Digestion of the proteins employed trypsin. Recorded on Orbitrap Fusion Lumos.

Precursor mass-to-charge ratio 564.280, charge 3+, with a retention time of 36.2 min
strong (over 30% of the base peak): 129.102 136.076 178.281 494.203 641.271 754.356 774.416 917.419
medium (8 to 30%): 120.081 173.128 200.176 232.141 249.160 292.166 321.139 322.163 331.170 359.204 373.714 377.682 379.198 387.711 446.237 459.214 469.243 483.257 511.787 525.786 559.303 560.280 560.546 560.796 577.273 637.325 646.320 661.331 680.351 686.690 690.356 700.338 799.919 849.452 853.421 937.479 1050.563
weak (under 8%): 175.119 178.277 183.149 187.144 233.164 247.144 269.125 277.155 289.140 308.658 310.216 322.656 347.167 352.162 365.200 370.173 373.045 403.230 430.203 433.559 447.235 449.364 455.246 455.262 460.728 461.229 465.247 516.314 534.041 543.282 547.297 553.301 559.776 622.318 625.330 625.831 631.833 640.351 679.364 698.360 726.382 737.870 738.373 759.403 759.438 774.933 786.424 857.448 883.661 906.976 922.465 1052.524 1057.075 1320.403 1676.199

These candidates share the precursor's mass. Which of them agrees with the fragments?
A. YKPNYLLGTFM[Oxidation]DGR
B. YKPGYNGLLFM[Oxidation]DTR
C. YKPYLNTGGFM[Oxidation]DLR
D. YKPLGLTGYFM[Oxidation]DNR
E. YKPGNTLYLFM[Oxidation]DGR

E, YKPGNTLYLFM[Oxidation]DGR.

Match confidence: 99%
Peak identities: 641.271 [y5], 917.419 [y7], 754.356 [y6], 136.076 [imm. Y], 494.203 [y4], 774.416 [b7], 459.214 [y7++], 937.479 [b8], 700.338 [y12++], 377.682 [y6++], 661.331 [b6], 292.166 [b2], 577.273 [y5-CH4SO], 321.139 [y5++], 853.421 [y7-CH4SO], 232.141 [y2], 379.198 [b7-NH3++], 469.243 [b8++], 690.356 [y6-CH4SO], 249.160 [internal-LY-CO], 322.163 [b6-H2O++], 120.081 [imm. F], 560.280 [b5], 483.257 [internal-PGNTL], 1050.563 [b9], 646.320 [internal-PGNTLY], 387.711 [b7++], 331.170 [b6++], 446.237 [b4], 525.786 [b9++], 269.125 [internal-PGN], 277.155 [internal-LY], 289.140 [y5-CH4SO++], 347.167 [y3], 370.173 [internal-PGNT], 322.656 [b6-NH3++], 175.119 [y1], 460.728 [b8-NH3++], 430.203 [y4-CH4SO]